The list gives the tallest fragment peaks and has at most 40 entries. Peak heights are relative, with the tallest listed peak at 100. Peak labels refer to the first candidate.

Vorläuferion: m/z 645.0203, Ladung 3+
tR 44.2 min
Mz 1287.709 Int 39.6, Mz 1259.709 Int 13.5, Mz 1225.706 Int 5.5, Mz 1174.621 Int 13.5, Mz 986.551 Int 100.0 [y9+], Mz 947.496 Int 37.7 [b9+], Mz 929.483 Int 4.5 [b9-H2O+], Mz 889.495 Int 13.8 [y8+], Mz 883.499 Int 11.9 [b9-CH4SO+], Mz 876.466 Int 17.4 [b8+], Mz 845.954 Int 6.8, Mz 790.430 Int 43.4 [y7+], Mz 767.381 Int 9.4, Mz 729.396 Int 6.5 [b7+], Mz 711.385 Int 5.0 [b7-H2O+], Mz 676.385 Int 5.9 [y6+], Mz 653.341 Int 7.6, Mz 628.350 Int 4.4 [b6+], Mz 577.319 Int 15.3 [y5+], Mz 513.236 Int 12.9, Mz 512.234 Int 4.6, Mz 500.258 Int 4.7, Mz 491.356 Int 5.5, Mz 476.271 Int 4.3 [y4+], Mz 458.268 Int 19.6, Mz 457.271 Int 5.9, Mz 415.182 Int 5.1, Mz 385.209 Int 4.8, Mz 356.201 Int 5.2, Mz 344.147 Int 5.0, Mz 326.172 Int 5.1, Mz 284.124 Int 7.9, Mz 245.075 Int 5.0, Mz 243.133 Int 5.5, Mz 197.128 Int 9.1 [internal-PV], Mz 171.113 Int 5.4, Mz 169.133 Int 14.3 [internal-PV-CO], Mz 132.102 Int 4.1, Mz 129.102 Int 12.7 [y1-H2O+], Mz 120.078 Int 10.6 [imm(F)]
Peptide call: KPGM(ox)VVTFAPVNVTTEVK, very strong, 99%
Modifications: oxidation on M4; Formula: C87H145N21O26S; Precursor error: +0.0 ppm; Explained intensity: 61%; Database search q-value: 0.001; Observed mass: 1932.039 Da; Order not shown by the fragments: K1-V6, T15-K18

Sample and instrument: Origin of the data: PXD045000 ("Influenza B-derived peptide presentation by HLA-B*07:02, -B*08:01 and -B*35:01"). The biological material was derived from Homo sapiens. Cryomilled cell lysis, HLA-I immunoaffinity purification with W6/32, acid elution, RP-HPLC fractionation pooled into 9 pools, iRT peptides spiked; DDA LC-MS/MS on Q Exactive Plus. Recorded for this sample: strain: C1R.B*07:02; material: B-lymphoblastoid cells; genotype: transfected with HLA-B*07:02; treatment: uninfected; extract: HLA class I peptides immunopurified with W6/32 antibody; fraction: pool 3. Proteolytic digestion was not part of the sample preparation.